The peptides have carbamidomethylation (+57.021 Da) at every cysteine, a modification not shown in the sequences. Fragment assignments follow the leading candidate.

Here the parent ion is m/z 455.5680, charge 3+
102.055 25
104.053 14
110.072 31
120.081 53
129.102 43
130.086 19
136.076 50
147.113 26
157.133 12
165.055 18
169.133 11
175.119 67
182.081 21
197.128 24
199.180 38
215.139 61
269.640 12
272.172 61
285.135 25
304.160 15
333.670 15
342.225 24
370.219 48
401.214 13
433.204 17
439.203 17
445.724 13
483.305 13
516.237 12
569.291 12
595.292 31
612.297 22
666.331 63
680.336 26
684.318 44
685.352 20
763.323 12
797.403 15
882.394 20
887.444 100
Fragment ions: 182.081 [y1 +Y], 680.336 [y6], 882.394 [y8 +SD], 370.219 [b3 +RNV], 483.305 [b4 +L], 342.225 [a3], 136.076 [Y immonium]
Best hit: RNVLSDSRPASY [more likely than not, 80%]

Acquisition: organism=Mus musculus. Sample conditions: material: whole brain lysate immunoprecipitate; treatment: control IgG IP; extract: gel plug in-gel tryptic digest. Proteolysis: trypsin. Instrument of acquisition: Q Exactive Plus.